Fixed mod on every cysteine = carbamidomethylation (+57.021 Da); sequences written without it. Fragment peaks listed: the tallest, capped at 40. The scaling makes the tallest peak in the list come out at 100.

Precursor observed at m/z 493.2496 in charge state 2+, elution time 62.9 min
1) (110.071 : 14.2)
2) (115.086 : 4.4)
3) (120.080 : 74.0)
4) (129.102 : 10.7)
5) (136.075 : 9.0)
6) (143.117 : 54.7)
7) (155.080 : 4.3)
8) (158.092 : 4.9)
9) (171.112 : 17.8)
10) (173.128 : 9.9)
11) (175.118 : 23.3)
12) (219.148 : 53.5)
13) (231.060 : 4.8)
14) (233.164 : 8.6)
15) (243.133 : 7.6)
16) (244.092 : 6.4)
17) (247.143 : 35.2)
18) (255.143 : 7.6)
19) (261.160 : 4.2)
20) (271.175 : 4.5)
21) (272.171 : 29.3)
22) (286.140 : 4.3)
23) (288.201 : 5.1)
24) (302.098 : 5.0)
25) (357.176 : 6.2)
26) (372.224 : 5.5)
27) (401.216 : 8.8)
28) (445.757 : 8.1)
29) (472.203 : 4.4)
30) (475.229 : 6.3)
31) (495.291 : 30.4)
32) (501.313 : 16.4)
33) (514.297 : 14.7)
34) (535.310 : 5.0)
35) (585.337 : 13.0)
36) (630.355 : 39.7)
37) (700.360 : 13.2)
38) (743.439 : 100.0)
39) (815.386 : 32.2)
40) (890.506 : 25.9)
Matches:
1. GLDDALEPR, 99%
Modified residues: none | Elemental formula: C41H68N12O16 | Precursor mass error: -3.0 ppm | From protein: RuvB-like 2 (RUVBL2, Q9Y230) | Location: 32-40 | Precursor neutral mass: 984.485 Da
Fragment assignments: 143.117 [a2+], 815.386 [y7+], 272.171 [y2+], 175.118 [y1+], 171.112 [b2+], 514.297 [y4+], 700.360 [y6+], 585.337 [y5+], 401.216 [y3+], 255.143 [y2-NH3+], 302.098 [DDA internal], 158.092 [y1-NH3+], 472.203 [b5+], 286.140 [b3+]

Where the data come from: The sample was taken from Homo sapiens. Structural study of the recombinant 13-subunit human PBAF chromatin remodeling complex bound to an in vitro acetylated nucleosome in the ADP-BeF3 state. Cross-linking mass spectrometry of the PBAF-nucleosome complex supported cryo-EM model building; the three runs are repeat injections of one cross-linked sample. The enzyme used for digestion was trypsin. Run on Q Exactive, fragmented with HCD.